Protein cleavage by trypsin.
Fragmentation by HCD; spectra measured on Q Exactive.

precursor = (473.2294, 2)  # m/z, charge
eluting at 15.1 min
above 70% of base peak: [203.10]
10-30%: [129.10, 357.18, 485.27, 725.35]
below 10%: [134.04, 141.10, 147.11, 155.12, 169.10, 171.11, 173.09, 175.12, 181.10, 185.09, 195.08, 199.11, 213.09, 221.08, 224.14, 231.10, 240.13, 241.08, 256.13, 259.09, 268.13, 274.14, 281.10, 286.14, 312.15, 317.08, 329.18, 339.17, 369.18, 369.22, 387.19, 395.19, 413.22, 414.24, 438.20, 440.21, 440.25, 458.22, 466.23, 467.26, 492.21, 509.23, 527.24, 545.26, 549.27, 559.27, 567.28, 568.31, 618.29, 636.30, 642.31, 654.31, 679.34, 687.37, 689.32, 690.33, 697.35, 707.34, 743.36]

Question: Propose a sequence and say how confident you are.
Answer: EEKPTSAPS [0.95]

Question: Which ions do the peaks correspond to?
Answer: y2 +PS = 203.10 | y3 +A = 274.14 | y6 +PTS = 559.27 | y7 +K = 687.37 | b2 +EE = 259.09 | b3 +K = 387.19 | b7 = 743.36 | y2-H2O = 185.09 | y3-H2O = 256.13 | b2-H2O = 241.08 | b3-H2O = 369.18 | b4-H2O = 466.23 | b5-H2O = 567.28 | b6-H2O = 654.31 | b7-H2O = 725.35 | a2 = 231.10 | internal AP-CO = 141.10 | internal AP = 169.10 | internal PT-CO = 171.11 | internal PT-H2O = 181.10 | internal PT = 199.11 | internal PTS-H2O = 268.13 | internal PTS = 286.14 | internal PTSA = 357.18 | internal KPTS = 414.24

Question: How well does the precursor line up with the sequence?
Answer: The calculated m/z comes out at 473.2298, for an error of -0.9 ppm.